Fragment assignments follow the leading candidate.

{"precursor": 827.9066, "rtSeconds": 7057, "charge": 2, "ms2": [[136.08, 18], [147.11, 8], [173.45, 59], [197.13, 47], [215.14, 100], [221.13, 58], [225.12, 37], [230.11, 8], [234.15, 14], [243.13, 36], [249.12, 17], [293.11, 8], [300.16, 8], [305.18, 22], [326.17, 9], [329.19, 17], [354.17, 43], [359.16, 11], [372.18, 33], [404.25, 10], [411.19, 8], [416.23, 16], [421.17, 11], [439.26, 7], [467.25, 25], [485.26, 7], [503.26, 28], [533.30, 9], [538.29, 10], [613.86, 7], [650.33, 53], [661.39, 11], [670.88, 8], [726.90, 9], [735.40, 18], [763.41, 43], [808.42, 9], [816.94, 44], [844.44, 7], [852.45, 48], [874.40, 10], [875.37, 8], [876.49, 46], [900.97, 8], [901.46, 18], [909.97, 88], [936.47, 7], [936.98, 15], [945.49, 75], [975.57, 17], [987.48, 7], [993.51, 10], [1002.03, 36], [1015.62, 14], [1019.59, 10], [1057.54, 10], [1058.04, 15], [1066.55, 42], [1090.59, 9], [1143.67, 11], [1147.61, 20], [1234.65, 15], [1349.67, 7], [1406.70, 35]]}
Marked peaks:
ion	m/z
a2	221.13
y6	650.33
y8	876.49
y7	763.41
y14	1406.70
y5	503.26
y11	1147.61
y9	975.57
y3	329.19
b2	249.12
y4	416.23
y12	1234.65
b4	421.17
int SGDV	359.16
b9-H2O	874.40
y10	1090.59
b10-H2O	987.48
y13	1349.67
Peptide: TFGDSGDVLLFSSPGR
Estimated confidence: secure, 99%
Modified residues: none
Chemical formula: C73H111N19O25
Calculated monoisotopic mass: 1653.7999 Da
Share of listed intensity explained: 28%
Measured neutral mass: 1653.799 Da

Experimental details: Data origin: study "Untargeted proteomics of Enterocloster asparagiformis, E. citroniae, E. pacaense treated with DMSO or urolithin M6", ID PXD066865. The protease here was trypsin. Measured on Orbitrap Fusion.